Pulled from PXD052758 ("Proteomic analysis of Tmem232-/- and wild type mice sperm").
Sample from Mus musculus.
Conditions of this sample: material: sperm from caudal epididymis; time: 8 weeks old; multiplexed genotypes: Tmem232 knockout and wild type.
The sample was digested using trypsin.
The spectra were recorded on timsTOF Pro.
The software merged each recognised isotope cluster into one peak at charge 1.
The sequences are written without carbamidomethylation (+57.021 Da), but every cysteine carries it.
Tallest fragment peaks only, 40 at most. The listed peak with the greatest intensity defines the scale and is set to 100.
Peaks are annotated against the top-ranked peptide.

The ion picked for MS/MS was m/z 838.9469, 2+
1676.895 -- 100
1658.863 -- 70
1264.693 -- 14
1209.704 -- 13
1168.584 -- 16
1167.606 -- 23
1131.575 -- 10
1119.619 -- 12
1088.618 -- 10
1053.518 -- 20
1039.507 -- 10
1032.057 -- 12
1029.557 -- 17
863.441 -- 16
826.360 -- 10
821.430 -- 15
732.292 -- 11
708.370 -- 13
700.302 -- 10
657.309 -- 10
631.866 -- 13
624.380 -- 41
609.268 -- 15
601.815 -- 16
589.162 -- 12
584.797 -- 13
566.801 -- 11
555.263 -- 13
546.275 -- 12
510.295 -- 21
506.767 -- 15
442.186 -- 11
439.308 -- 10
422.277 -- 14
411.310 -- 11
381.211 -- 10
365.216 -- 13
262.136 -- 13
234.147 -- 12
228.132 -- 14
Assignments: y2 (234.147); y4 (510.295); b5 (624.380); y9 (1053.518); b10 (1167.606); parent (1676.895)
Likeliest peptide: KPLVWGEDLELYSK - possible